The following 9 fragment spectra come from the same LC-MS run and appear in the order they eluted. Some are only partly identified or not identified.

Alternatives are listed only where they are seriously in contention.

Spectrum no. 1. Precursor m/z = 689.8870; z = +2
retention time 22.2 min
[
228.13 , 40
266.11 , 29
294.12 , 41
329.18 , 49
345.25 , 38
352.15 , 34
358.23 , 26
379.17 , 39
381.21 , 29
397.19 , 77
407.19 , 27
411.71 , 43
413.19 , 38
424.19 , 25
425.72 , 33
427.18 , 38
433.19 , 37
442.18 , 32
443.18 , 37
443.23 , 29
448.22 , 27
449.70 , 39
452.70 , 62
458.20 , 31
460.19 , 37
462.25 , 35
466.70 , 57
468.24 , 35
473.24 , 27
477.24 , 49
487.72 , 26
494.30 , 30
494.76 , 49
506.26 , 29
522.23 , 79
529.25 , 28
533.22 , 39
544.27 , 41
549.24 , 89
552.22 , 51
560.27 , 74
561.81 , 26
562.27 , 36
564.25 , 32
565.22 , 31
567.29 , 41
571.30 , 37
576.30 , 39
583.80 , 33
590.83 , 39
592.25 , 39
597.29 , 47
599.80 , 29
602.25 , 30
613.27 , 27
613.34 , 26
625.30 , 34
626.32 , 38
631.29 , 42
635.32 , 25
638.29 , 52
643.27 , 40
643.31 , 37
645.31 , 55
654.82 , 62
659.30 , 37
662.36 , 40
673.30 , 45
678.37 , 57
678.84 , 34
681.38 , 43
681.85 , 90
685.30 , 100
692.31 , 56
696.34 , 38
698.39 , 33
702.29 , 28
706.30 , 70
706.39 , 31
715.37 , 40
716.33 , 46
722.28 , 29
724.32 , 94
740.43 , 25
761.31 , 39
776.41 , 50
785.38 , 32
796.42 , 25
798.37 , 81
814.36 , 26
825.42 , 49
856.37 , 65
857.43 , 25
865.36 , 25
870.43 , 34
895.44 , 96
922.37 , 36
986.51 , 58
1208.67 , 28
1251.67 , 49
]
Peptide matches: not identified

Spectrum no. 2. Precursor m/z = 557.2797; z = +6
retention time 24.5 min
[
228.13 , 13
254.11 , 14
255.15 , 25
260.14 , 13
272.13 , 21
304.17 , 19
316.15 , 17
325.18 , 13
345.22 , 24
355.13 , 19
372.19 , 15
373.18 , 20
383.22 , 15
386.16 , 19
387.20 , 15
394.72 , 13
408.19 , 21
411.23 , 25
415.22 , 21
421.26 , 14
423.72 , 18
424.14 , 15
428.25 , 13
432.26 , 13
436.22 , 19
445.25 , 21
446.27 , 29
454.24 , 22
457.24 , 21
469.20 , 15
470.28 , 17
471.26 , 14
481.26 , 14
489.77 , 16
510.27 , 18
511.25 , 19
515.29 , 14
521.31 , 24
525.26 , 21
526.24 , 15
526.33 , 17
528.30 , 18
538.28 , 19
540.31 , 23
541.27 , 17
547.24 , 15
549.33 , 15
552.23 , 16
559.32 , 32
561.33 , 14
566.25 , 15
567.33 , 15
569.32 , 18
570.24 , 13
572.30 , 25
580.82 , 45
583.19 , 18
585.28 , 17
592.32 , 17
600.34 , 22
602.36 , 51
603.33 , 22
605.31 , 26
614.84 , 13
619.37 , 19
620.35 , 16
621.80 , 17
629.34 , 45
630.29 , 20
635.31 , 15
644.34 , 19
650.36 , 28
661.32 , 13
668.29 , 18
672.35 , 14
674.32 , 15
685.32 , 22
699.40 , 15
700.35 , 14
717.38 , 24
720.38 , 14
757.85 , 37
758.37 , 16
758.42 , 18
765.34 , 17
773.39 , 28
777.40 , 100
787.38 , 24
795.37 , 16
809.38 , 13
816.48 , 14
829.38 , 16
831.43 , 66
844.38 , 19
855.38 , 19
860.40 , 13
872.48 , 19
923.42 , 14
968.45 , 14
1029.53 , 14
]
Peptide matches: unassigned

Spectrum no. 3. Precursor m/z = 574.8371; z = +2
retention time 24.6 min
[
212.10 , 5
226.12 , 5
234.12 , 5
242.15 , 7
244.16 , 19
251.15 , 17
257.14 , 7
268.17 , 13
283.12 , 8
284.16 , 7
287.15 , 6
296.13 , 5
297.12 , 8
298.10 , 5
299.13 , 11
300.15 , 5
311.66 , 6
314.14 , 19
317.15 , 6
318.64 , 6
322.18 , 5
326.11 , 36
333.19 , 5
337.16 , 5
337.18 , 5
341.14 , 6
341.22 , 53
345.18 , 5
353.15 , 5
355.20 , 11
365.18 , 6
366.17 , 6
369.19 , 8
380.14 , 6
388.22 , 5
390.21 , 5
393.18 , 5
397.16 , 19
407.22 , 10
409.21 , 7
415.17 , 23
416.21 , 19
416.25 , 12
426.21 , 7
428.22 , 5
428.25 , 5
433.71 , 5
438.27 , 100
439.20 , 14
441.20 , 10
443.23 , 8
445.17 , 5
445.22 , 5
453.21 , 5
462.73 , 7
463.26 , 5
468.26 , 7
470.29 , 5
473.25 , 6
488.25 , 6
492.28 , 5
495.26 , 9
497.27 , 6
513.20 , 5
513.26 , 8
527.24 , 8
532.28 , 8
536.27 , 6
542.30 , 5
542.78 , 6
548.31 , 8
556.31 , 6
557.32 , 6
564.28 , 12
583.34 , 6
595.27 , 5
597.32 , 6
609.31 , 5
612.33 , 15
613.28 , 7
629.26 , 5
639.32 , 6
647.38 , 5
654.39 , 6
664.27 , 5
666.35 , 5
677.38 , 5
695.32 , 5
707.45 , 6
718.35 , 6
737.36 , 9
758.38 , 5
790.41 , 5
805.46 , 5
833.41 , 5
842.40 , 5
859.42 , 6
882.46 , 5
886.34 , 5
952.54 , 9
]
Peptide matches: {"PVASSAVVPPPK": "90%"}
Peak annotations: 244.16 -> y2 | 268.17 -> b3 | 317.15 -> int ASSA | 337.18 -> b4-H2O | 341.22 -> y3 | 355.20 -> b4 | 438.27 -> y4 | 468.26 -> y10-NH3++ | 495.26 -> b6-H2O | 513.26 -> b6 | 612.33 -> b7 | 707.45 -> y7 | 952.54 -> y10

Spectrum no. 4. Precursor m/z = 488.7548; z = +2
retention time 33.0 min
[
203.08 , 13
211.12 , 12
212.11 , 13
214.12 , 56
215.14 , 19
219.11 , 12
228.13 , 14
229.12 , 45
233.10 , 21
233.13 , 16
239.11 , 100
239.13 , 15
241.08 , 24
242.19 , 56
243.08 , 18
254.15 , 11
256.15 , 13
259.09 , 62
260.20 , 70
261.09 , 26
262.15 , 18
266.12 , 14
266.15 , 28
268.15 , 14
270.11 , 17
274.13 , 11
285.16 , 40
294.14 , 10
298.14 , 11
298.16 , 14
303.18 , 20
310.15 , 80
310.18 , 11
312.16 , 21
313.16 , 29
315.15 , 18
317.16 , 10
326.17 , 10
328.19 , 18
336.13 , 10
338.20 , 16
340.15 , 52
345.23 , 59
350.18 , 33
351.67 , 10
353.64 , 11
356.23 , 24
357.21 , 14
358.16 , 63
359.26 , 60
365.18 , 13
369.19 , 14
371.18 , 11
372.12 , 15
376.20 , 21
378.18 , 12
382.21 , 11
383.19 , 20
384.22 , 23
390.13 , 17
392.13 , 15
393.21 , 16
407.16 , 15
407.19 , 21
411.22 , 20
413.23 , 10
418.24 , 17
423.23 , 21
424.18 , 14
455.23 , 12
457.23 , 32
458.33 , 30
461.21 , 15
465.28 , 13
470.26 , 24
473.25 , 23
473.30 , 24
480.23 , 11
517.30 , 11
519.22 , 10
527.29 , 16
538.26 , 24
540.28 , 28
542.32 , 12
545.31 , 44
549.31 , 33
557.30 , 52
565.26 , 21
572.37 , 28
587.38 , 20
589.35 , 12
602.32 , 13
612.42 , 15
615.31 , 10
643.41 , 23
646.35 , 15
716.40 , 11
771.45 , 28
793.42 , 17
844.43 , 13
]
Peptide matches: {"EMEEVVLK": "65%"}
Peak annotations: 233.10 -> a2 | 242.19 -> y2-H2O | 243.08 -> b2-H2O | 260.20 -> y2 | 261.09 -> b2 | 359.26 -> y3 | 372.12 -> b3-H2O | 390.13 -> b3 | 458.33 -> y4 | 587.38 -> y5

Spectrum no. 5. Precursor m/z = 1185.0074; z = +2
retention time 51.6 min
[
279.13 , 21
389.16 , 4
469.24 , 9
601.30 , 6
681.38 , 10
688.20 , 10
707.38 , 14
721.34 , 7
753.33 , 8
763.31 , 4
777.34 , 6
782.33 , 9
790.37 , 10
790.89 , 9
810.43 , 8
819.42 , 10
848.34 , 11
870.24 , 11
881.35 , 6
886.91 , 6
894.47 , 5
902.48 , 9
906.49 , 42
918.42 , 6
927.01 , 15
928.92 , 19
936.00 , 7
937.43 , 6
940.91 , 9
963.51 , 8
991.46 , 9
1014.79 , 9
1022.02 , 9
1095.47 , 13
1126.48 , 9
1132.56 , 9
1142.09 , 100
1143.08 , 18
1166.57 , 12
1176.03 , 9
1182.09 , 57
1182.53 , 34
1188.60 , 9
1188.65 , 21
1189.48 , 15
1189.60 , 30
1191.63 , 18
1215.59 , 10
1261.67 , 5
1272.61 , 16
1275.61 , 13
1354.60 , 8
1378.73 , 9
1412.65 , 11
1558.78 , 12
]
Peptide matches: no peptide assigned

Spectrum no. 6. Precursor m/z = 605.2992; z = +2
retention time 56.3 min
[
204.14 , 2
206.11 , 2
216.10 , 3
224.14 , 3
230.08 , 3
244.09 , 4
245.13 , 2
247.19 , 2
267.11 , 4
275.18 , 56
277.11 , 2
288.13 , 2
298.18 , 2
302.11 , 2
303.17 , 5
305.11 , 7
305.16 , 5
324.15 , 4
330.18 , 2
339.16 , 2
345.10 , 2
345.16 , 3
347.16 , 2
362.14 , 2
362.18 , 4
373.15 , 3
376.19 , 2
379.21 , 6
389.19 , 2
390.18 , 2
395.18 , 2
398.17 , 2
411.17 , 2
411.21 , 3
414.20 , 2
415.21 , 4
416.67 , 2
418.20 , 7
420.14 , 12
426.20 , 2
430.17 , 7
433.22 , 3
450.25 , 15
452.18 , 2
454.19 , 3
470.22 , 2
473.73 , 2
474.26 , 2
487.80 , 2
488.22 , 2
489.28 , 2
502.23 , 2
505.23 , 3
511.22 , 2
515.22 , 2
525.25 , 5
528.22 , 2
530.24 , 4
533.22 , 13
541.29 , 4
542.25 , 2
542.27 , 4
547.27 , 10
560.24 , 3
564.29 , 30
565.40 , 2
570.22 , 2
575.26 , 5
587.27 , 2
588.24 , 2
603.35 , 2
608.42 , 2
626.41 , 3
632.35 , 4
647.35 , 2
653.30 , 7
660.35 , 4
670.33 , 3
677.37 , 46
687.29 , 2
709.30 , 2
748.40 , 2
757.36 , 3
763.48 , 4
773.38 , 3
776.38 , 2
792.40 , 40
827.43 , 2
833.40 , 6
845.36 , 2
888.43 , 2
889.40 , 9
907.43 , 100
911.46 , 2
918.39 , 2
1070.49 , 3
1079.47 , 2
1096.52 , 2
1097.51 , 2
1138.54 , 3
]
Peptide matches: no reliable match

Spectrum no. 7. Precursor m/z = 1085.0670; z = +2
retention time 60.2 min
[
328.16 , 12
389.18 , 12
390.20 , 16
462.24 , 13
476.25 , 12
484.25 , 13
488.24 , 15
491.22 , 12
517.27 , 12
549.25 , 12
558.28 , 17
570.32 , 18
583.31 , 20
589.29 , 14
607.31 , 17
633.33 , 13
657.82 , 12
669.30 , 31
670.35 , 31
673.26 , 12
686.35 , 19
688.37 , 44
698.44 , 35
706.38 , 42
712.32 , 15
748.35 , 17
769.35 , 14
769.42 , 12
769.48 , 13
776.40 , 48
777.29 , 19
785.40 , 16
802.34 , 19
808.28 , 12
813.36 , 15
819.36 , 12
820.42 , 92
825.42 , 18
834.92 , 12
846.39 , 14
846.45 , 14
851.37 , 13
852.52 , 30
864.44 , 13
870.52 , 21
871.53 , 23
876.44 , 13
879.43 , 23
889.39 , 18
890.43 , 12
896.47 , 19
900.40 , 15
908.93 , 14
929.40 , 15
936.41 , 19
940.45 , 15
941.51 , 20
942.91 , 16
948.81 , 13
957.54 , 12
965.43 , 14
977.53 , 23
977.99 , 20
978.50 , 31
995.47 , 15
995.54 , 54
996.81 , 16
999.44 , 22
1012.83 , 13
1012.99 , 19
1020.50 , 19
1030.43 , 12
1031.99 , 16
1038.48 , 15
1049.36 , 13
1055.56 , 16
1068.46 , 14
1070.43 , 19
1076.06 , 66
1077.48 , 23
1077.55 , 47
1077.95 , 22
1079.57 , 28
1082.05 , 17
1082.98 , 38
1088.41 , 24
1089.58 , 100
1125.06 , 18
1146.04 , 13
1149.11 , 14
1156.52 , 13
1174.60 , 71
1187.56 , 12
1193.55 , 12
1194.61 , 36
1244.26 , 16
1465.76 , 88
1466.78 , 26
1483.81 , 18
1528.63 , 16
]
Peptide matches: {"QIGINC(+57.02)PIVPGIMPINNYR": "70%"}
Peak annotations: 549.25 -> y4-NH3 | 669.30 -> b6-NH3 | 776.40 -> y6 | 879.43 -> b8-NH3 | 890.43 -> y7-NH3 | 896.47 -> b8 | 977.53 -> b9-H2O | 978.50 -> b9-NH3 | 995.54 -> b9 | 1076.06 -> precursor-H2O++ | 1077.55 -> y9 | 1174.60 -> y10 | 1466.78 -> y13-NH3 | 1483.81 -> y13

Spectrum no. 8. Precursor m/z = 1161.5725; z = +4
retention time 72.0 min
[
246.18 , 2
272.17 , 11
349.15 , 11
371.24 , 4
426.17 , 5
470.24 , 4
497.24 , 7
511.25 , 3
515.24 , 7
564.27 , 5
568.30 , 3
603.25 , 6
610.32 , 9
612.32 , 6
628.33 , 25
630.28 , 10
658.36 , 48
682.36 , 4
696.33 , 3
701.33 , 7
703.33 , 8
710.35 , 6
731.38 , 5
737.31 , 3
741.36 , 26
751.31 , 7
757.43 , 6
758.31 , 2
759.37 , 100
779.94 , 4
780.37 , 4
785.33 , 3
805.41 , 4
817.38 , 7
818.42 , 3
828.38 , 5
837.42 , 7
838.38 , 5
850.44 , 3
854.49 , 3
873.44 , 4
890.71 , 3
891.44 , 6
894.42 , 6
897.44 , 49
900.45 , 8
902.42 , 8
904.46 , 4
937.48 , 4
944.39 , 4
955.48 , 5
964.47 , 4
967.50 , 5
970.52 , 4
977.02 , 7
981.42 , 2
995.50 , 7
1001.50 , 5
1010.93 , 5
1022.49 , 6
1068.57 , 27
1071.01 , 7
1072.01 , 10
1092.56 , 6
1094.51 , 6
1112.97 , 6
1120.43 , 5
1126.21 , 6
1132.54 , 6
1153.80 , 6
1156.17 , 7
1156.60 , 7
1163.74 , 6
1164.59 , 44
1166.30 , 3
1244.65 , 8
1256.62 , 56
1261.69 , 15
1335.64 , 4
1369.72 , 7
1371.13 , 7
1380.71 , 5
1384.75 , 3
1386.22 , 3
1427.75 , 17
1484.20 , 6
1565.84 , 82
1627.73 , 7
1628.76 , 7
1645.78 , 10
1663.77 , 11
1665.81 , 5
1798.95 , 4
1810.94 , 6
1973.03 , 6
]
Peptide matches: none found

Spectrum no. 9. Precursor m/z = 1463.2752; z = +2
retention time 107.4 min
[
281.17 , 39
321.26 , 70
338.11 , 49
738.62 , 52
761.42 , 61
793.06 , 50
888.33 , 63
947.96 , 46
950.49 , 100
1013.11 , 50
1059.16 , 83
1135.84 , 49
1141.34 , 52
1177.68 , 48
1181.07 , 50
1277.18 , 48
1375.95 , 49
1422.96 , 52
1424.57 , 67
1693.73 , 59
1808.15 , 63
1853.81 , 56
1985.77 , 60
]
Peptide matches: none found

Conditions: The sample comes from Arabidopsis thaliana. GS-tagged KNL2 was affinity-purified on IgG magnetic beads from PSB-D cell extracts, separated by SDS-PAGE, and the gel lanes were sliced and digested in-gel with trypsin. Peptides were run on a C18 nanoLC coupled to a maXis plus UHR-QTOF with DDA and CID. Conditions of this sample: extract: IgG bead affinity purification, in-gel tryptic digest. Peptides were generated by digestion with trypsin. Data acquired on maXis.